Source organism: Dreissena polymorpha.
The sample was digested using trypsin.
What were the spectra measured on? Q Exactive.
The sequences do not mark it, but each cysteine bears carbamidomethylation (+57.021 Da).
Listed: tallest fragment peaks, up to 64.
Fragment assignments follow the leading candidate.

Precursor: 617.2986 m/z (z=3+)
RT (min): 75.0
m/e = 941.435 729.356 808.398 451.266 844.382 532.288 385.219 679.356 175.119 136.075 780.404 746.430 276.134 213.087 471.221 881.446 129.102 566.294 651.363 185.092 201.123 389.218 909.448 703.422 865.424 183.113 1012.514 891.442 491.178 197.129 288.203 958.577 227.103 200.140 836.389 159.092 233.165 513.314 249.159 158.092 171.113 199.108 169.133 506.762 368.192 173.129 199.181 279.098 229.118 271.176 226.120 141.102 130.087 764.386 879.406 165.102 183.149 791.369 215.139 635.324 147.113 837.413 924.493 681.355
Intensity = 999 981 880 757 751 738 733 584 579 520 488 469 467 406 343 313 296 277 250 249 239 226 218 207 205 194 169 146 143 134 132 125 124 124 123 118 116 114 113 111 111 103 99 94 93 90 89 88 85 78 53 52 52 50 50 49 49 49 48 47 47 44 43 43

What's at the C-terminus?
The residue is arginine (R).

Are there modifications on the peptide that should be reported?
No, none to report.

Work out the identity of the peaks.
175.12 is y1, 288.20 is y2, 451.27 is y3, 566.29 is y4, 729.36 is y5, 844.38 is y6, 941.44 is y7, 471.22 is y7++, 385.22 is b3, 532.29 is b4, 679.36 is b5, 808.40 is b6, 909.45 is b7, 158.09 is y1-NH3, 271.18 is y2-NH3, 368.19 is b3-NH3, 791.37 is b6-NH3, 891.44 is b7-H2O, 651.36 is a5, 780.40 is a6, 881.45 is a7, 171.11 is int TP-CO, 185.09 is int PD-CO, 199.11 is int TP, 201.12 is int LD-CO, 213.09 is int PD, 229.12 is int LD, 279.10 is int DY, 491.18 is int PDYD, 136.08 is imm. Y

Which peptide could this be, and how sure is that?
RLDFFETPDYDYLR (prob. 0.99)

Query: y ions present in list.
y1, y2, y3, y4, y5, y6 and y7.

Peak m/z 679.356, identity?
The m/z 679.356 peak is b5, meaning the first 5 residues (RLDFF), charge 1+.

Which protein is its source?
non-specific serine/threonine protein kinase (DPMN_114453, A0A9D4KJD4), residues 294 to 307.